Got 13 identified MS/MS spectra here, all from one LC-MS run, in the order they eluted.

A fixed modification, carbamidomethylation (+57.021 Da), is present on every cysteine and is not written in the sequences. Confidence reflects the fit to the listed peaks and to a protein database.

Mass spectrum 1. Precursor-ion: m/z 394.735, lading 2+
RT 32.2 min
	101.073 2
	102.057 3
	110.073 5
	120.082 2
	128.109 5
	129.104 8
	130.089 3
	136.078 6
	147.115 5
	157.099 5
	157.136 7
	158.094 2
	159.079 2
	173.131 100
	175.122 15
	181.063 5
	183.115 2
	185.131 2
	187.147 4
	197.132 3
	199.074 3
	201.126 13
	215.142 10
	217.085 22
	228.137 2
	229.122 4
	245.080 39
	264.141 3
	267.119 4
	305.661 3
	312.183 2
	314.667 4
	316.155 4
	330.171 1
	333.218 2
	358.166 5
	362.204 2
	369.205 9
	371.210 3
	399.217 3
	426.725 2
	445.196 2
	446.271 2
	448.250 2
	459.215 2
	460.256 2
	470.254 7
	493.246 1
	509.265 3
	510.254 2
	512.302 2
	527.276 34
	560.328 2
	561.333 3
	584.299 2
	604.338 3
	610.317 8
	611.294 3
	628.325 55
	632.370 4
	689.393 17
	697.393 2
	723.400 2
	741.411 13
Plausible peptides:
- VGALDSVK, 90%
Elemental formula: C34H61N9O12
Matched intensity: 10%
Fragment annotation: 129.10 = a2, 130.09 = y1-NH3, 147.12 = y1, 157.10 = b2, 228.14 = b3, 333.22 = y3, 448.25 = y4, 561.33 = y5, 632.37 = y6, 689.39 = y7

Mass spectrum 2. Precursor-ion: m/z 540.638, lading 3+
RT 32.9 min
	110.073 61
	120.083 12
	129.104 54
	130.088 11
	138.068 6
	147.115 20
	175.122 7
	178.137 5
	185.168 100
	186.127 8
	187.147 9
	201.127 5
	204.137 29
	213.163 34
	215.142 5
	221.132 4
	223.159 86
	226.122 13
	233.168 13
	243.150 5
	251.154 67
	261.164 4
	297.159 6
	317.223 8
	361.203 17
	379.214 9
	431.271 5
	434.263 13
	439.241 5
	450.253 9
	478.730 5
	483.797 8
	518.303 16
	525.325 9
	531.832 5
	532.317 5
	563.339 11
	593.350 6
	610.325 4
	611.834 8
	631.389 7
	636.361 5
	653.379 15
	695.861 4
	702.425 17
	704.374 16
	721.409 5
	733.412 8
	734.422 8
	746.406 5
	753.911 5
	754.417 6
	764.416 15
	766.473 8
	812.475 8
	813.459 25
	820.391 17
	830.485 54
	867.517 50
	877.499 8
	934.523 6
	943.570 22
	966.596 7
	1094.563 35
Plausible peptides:
- LVANKPENTITYTR, 90%
Elemental formula: C71H118N20O23
Matched intensity: 21%
Fragment annotation: 175.12 = y1, 185.17 = a2, 213.16 = b2, 439.24 = y3, 611.83 = y10++, 695.86 = y12-NH3++, 704.37 = y12++, 753.91 = y13++, 754.42 = y6, 1094.56 = y9
Probable co-eluting peptide: HIQAISNLGK, charge 2, m/z 540.82; its peaks: 147.12 = y1, 204.14 = y2, 251.15 = b2, 317.22 = y3, 379.21 = b3, 431.27 = y4, 450.25 = b4, 518.30 = y5, 563.34 = b5, 631.39 = y6, 702.43 = y7, 764.42 = b7, 830.49 = y8, 877.50 = b8, 934.52 = b9, 943.57 = y9

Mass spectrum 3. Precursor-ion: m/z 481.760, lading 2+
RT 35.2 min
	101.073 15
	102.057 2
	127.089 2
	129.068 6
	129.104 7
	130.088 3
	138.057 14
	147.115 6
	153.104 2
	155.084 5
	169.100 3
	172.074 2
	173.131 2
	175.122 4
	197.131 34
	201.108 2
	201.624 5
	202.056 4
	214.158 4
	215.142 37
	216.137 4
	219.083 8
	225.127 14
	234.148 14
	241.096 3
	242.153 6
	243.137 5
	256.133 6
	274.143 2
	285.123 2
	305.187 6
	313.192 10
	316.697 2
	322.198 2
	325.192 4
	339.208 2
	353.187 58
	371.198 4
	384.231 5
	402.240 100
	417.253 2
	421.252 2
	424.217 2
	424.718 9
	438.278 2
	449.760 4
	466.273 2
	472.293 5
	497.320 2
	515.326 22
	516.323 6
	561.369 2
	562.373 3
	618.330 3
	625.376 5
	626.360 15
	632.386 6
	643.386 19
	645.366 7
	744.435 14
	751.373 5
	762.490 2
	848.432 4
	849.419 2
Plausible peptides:
- AM(ox)VEVLER, 90%
Elemental formula: C40H71N11O14S
Matched intensity: 9%
Fragment annotation: 102.06 = imm. E, 155.08 = b2-CH4SO, 175.12 = y1, 219.08 = b2, 417.25 = y3, 449.76 = precursor-CH4SO++, 516.32 = y4, 645.37 = y5, 744.44 = y6

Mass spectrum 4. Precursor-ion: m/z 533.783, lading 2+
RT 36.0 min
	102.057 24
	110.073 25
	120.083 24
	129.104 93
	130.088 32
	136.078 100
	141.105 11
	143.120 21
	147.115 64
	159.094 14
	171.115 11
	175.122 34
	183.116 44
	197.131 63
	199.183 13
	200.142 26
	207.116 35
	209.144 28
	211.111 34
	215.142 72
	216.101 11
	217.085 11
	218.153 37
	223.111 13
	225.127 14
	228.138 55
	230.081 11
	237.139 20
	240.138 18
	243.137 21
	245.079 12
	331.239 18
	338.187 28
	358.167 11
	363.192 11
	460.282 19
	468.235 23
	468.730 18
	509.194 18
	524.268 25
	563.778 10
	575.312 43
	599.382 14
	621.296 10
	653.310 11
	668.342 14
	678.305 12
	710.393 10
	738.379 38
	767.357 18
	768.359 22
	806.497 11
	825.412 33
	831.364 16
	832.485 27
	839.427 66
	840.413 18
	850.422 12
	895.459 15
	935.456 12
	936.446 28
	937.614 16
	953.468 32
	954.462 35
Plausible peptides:
- LNTYDEIAK, 99%
Elemental formula: C47H75N11O17
Matched intensity: 47%
Fragment annotation: 102.06 = imm. E, 129.10 = y1-H2O, 130.09 = y1-NH3, 136.08 = imm. Y, 147.12 = y1, 200.14 = a2, 211.11 = b2-NH3, 218.15 = y2, 228.14 = b2, 331.24 = y3, 358.17 = int. DEI, 460.28 = y4, 468.24 = y8-H2O++, 468.73 = y8-NH3++, 509.19 = int. TYDE, 575.31 = y5, 738.38 = y6, 839.43 = y7, 935.46 = y8-H2O, 936.45 = y8-NH3, 953.47 = y8
Probable co-eluting peptide: ELNDTEKNEWYR, charge 3, m/z 532.92; its peaks: 175.12 = y1, 243.14 = b2, 338.19 = y2, 524.27 = y3, 653.31 = y4, 767.36 = y5, 895.46 = y6

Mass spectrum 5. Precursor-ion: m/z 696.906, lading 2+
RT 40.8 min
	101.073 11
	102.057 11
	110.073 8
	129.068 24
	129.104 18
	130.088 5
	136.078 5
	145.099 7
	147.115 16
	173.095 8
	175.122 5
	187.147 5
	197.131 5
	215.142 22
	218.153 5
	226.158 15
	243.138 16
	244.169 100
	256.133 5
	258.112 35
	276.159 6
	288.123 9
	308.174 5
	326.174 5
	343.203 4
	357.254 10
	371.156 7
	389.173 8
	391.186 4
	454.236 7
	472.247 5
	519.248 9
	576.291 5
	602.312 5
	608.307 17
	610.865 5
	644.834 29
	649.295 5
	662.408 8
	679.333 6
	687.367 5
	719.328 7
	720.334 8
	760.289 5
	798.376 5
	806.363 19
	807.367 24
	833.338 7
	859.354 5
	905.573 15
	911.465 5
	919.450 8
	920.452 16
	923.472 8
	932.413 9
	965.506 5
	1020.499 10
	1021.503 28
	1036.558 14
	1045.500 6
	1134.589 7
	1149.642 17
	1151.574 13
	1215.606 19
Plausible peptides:
- TADTVGAHGIIIPK, 99%
Elemental formula: C62H105N17O19
Matched intensity: 36%
Fragment annotation: 110.07 = imm. H, 129.10 = y1-H2O, 130.09 = y1-NH3, 145.10 = a2, 147.12 = y1, 173.10 = b2, 226.16 = y2-H2O, 244.17 = y2, 288.12 = b3, 308.17 = int. HGI, 357.25 = y3, 389.17 = b4, 610.87 = y12++, 905.57 = y9, 923.47 = b10, 1036.56 = b11, 1149.64 = b12
Probable co-eluting peptide: GAEITISAEGADEK, charge 2, m/z 695.85; its peaks: 129.07 = b2, 258.11 = b3, 276.16 = y2, 391.19 = y3, 472.25 = b5, 519.25 = y5, 719.33 = y7, 806.36 = y8, 919.45 = y9, 1020.50 = y10

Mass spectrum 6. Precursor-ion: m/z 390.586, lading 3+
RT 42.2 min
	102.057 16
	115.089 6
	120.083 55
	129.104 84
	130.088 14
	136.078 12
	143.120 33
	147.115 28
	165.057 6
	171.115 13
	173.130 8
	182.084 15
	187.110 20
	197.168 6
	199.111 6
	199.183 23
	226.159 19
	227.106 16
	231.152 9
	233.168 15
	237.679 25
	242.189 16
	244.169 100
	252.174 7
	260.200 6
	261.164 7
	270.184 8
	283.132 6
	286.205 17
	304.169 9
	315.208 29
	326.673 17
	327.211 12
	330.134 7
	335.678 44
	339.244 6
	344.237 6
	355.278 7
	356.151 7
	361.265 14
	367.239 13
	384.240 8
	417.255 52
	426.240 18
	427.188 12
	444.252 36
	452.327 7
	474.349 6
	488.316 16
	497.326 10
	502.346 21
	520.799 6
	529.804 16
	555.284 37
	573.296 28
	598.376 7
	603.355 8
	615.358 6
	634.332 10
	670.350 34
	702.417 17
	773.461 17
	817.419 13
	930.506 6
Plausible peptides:
- LLGIAVDNVKK, 90%
Elemental formula: C53H96N14O15
Matched intensity: 17%
Fragment annotation: 129.10 = y1-H2O, 130.09 = y1-NH3, 147.12 = y1, 199.18 = a2, 603.36 = y5, 702.42 = y6, 773.46 = y7
Probable co-eluting peptide: IKLFPEEAPK, charge 3, m/z 391.24; its peaks: 242.19 = b2, 244.17 = y2, 315.21 = y3, 444.25 = y4, 502.35 = b4, 573.30 = y5, 670.35 = y6, 817.42 = y7, 930.51 = y8

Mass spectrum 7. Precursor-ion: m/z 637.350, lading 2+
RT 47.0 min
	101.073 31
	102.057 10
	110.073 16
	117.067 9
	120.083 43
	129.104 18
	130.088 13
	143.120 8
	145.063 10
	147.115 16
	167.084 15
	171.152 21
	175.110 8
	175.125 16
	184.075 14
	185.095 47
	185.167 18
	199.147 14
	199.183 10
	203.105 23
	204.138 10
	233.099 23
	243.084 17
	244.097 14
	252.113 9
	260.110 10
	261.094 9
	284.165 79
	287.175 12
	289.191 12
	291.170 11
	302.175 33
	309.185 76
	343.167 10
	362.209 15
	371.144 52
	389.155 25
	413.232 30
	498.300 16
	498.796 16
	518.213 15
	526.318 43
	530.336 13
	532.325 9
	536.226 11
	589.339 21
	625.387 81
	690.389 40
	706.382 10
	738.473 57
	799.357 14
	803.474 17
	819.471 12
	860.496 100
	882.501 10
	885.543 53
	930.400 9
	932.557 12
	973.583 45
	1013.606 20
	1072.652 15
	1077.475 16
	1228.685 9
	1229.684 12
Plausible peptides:
- EMQFIVITHR, 99%
Elemental formula: C57H92N16O15S
Matched intensity: 38%
Fragment annotation: 101.07 = imm. Q, 102.06 = a1, 110.07 = imm. H, 120.08 = imm. F, 233.10 = a2, 243.08 = b2-H2O, 261.09 = b2, 371.14 = b3-H2O, 389.16 = b3, 413.23 = y3, 498.30 = y8-H2O++, 498.80 = y8-NH3++, 518.21 = b4-H2O, 526.32 = y4, 536.23 = b4, 625.39 = y5, 738.47 = y6, 885.54 = y7, 1013.61 = y8
Probable co-eluting peptide: TTVIGLTGGIASGK, charge 2, m/z 637.88; its peaks: 147.12 = y1, 203.11 = b2, 204.14 = y2, 291.17 = y3, 302.18 = b3, 362.21 = y4, 589.34 = y7, 690.39 = y8, 803.47 = y9, 860.50 = y10, 973.58 = y11, 1072.65 = y12

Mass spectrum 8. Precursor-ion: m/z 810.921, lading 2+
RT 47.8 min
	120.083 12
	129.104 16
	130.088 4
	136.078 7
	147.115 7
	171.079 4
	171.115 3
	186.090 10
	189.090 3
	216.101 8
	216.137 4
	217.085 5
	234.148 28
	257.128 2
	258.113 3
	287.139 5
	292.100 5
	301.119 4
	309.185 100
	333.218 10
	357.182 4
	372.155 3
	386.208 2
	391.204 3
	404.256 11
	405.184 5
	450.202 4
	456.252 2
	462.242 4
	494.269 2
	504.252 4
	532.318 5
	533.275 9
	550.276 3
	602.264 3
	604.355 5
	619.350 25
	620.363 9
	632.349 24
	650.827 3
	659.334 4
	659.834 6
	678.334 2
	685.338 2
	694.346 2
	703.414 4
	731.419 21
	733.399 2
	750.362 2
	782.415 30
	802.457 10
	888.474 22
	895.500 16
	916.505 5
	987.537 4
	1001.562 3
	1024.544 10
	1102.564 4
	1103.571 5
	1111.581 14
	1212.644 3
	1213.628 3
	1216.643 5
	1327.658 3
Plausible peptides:
- SGM(ox)LSQIPLGAMGNTK, 90%
Elemental formula: C67H117N19O23S2
Matched intensity: 14%
Fragment annotation: 129.10 = y1-H2O, 130.09 = y1-NH3, 147.12 = y1, 292.10 = b3, 405.18 = b4, 550.28 = y5, 602.26 = b6-H2O, 678.33 = y7, 888.47 = y9, 1001.56 = y10, 1216.64 = y12
Probable co-eluting peptide: KFDAAVVANADNTSELYSQAVSK, charge 3, m/z 810.08; its peaks: 234.15 = y2, 333.22 = y3, 391.20 = b3, 404.26 = y4, 462.24 = b4, 532.32 = y5, 619.35 = y6, 632.35 = b6, 731.42 = b7, 782.42 = y7, 802.46 = b8, 895.50 = y8, 916.51 = b9, 987.54 = b10, 1024.54 = y9, 1102.56 = b11, 1111.58 = y10

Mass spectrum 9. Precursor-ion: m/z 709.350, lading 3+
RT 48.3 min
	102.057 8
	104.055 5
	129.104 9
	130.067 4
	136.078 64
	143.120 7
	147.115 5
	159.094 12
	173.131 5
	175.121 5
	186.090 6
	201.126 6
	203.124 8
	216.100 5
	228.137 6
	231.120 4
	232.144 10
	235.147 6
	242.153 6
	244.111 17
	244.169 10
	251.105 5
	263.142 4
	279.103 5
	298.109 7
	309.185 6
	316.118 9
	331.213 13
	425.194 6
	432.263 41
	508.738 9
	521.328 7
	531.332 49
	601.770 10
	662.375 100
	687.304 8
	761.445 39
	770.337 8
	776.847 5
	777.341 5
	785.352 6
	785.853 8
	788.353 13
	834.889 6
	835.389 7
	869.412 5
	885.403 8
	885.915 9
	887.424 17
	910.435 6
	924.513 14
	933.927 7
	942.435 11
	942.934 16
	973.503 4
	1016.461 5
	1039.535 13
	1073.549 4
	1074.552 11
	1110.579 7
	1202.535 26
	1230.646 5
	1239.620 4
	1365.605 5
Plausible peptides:
- ANDKEETVEADYVMVTVGR, 99%
Elemental formula: C89H144N24O34S
Matched intensity: 71%
Fragment annotation: 102.06 = imm. E, 104.06 = imm. M, 136.08 = imm. Y, 173.13 = int. TV-CO, 175.12 = y1, 186.09 = b2, 201.13 = int. TV, 203.12 = int. VM-CO, 231.12 = int. VM, 232.14 = y2, 235.15 = int. YV-CO, 251.11 = int. DY-CO, 263.14 = int. YV, 279.10 = int. DY, 298.11 = int. EAD-H2O, 316.12 = int. EAD, 331.21 = y3, 432.26 = y4, 508.74 = b9++, 531.33 = y5, 601.77 = b11++, 662.38 = y6, 687.30 = b6, 761.45 = y7, 770.34 = b7-H2O, 788.35 = b7, 869.41 = b8-H2O, 887.42 = b8, 924.51 = y8, 1016.46 = b9, 1039.54 = y9, 1110.58 = y10, 1202.54 = b11, 1239.62 = y11, 1365.61 = b12

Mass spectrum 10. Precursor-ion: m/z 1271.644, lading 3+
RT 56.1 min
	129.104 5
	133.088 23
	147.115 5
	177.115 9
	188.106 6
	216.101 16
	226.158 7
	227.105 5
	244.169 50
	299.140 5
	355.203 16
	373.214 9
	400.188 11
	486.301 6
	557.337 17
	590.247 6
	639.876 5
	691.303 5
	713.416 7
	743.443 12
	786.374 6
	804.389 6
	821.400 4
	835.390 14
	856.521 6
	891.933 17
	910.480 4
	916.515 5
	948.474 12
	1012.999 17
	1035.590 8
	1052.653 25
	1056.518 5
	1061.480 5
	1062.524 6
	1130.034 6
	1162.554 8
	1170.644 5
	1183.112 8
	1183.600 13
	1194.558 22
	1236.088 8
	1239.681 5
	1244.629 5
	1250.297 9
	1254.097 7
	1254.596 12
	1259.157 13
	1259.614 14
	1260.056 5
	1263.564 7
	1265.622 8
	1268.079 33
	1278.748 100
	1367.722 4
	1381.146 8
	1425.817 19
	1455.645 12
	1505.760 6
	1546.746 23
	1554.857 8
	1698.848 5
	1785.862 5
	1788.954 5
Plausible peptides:
- NTTTGDTLCDEKHPVILESM(ox)EFPEPVISVAIEPK, 99%
Elemental formula: C166H266N40O58S2
Matched intensity: 70%
Fragment annotation: 129.10 = y1-H2O, 147.12 = y1, 188.11 = a2, 216.10 = b2, 226.16 = y2-H2O, 227.11 = int. PE, 244.17 = y2, 299.14 = b3-H2O, 355.20 = y3-H2O, 373.21 = y3, 400.19 = b4-H2O, 486.30 = y4, 557.34 = y5, 590.25 = b6, 639.88 = y12++, 691.30 = b7, 713.42 = y13++, 743.44 = y7, 786.37 = b8-H2O, 804.39 = b8, 835.39 = b15++, 856.52 = y8, 891.93 = b16++, 948.47 = b17++, 1013.00 = b18++, 1052.65 = y10, 1056.52 = b19++, 1130.03 = b20++, 1170.64 = y21++, 1194.56 = b21++, 1265.62 = precursor-H2O+++, 1268.08 = b22++, 1278.75 = y12, 1381.15 = b24++, 1425.82 = y13, 1455.65 = b13-H2O, 1554.86 = y14, 1788.95 = y16

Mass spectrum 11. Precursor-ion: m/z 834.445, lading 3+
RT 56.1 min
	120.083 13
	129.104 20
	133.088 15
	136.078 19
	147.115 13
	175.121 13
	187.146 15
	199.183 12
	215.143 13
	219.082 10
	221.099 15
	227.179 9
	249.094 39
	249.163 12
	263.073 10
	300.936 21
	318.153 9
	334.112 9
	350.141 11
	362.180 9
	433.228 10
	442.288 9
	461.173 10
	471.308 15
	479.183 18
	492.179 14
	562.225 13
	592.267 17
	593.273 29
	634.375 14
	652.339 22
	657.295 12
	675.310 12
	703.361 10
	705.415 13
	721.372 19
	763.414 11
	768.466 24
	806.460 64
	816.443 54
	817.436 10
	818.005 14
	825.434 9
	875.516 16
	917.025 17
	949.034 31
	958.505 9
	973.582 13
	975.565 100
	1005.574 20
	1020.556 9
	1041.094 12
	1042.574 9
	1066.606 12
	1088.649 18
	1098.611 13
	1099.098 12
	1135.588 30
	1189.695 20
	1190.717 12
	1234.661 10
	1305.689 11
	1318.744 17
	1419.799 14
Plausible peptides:
- SAM(ox)DAIM(ox)DVGRPAQIQLAVLVDR, 90%
Elemental formula: C105H181N31O35S2
Matched intensity: 16%
Fragment annotation: 175.12 = y1, 492.18 = b5, 768.47 = y14++, 818.01 = y15++, 875.52 = y16++, 949.03 = y17++, 973.58 = y18-CH4SO++, 1005.57 = y18++, 1041.09 = y19++, 1066.61 = y20-CH4SO++, 1098.61 = y20++
Probable co-eluting peptide: M(ox)TTETLPLIFEQTK, charge 2, m/z 834.45; its peaks: 147.12 = y1, 249.09 = b2, 350.14 = b3, 652.34 = y5, 975.57 = y8, 1088.65 = y9, 1189.70 = y10, 1318.74 = y11, 1419.80 = y12

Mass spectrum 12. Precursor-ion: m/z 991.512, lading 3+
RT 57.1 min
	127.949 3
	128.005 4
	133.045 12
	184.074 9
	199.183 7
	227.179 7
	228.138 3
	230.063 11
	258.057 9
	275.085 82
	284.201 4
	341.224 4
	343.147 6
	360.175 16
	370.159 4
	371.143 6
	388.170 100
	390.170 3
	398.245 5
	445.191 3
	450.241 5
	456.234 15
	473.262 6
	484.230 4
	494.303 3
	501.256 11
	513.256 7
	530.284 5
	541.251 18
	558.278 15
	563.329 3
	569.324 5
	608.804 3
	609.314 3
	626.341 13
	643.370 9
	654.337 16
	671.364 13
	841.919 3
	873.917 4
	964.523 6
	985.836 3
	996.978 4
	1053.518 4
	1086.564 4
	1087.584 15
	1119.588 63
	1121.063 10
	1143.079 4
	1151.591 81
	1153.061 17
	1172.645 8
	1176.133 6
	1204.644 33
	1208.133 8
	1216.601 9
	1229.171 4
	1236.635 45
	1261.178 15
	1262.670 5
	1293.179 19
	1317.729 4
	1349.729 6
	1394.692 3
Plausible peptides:
- CNLLGLPVITATQM(ox)LDSM(ox)QNNPRPTR, 90%
Elemental formula: C123H210N38O41S3
Matched intensity: 80%
Fragment annotation: 133.05 = a1, 199.18 = int. LL-CO, 227.18 = int. LL, 228.14 = int. NL, 258.06 = b2-NH3, 275.09 = b2, 284.20 = int. LLG, 341.22 = int. NLL, 360.18 = a3, 370.16 = b3-H2O, 371.14 = b3-NH3, 388.17 = b3, 398.25 = int. NLLG, 473.26 = a4, 484.23 = b4-NH3, 501.26 = b4, 530.28 = a5, 541.25 = b5-NH3, 558.28 = b5, 608.80 = y10++, 643.37 = a6, 654.34 = b6-NH3, 671.36 = b6, 964.52 = y8-H2O, 985.84 = precursor-NH3+++, 996.98 = y17++, 1053.52 = y18++, 1119.59 = y20-CH4SO++, 1143.08 = y20-NH3++, 1151.59 = y20++, 1176.13 = y21-CH4SO++, 1204.64 = y22-CH4SO++, 1208.13 = y21++, 1216.60 = y10, 1236.64 = y22++, 1261.18 = y23-CH4SO++, 1293.18 = y23++, 1317.73 = y24-CH4SO++, 1349.73 = y24++

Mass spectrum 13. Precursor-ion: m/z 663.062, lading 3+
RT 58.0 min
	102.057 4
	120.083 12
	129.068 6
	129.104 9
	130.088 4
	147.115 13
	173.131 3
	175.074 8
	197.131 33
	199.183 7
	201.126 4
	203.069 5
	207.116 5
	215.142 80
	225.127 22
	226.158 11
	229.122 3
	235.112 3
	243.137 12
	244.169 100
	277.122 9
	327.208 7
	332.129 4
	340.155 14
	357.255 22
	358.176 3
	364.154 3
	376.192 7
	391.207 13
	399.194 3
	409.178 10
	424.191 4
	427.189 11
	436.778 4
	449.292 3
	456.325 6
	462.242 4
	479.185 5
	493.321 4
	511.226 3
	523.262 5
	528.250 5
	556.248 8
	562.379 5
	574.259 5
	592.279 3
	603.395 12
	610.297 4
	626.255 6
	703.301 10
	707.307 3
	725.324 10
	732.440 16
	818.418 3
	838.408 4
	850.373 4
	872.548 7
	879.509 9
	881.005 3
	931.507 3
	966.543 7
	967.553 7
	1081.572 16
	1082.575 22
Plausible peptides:
- LVHVLPVNLALDQLAPM(ox)K, 85%
Elemental formula: C91H155N23O24S
Matched intensity: 13%
Fragment annotation: 129.10 = y1-H2O, 130.09 = y1-NH3, 147.12 = y1, 277.12 = y2-NH3, 327.21 = y3-CH4SO, 391.21 = y3, 436.78 = b8++, 449.29 = b4, 462.24 = y4, 493.32 = b9++, 562.38 = b5, 818.42 = y7, 872.55 = b8, 931.51 = y8

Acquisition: Conditions of this sample: material: bacterial cells; medium: meat simulation medium; time: exponential growth phase. Proteins were cut into peptides with trypsin. Tandem mass spectra were obtained on Q Exactive HF-X by means of HCD fragmentation.